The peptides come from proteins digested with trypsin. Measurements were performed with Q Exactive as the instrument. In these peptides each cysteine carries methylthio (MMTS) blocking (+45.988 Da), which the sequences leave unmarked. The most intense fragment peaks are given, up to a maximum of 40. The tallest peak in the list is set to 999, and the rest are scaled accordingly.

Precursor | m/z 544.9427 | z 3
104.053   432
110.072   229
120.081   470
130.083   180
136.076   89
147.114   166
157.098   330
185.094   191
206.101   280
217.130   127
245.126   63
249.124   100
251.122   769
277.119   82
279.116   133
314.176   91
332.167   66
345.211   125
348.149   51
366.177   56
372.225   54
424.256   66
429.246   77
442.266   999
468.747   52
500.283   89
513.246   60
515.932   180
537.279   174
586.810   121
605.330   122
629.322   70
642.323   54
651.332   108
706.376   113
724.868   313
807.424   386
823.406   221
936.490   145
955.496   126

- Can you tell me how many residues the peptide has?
  15 residues.

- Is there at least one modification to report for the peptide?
  Negative.

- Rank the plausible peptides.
  SPFEVHIGHEAGPQK
Probability: 0.99
Next best: none found

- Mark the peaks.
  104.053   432 unknown
110.072   229 imm H
120.081   470 imm F
130.083   180 unknown
136.076   89 unknown
147.114   166 y1
157.098   330 a2
185.094   191 b2
206.101   280 unknown
217.130   127 unknown
245.126   63 unknown
249.124   100 unknown
251.122   769 unknown
277.119   82 unknown
279.116   133 unknown
314.176   91 unknown
332.167   66 unknown
345.211   125 unknown
348.149   51 unknown
366.177   56 EVH internal
372.225   54 y3
424.256   66 unknown
429.246   77 y4
442.266   999 unknown
468.747   52 y9++
500.283   89 y5
513.246   60 FEVH internal
515.932   180 y14+++
537.279   174 y10++
586.810   121 y11++
605.330   122 unknown
629.322   70 y6
642.323   54 y12-H2O++
651.332   108 y12++
706.376   113 unknown
724.868   313 y13++
807.424   386 unknown
823.406   221 y8
936.490   145 y9
955.496   126 unknown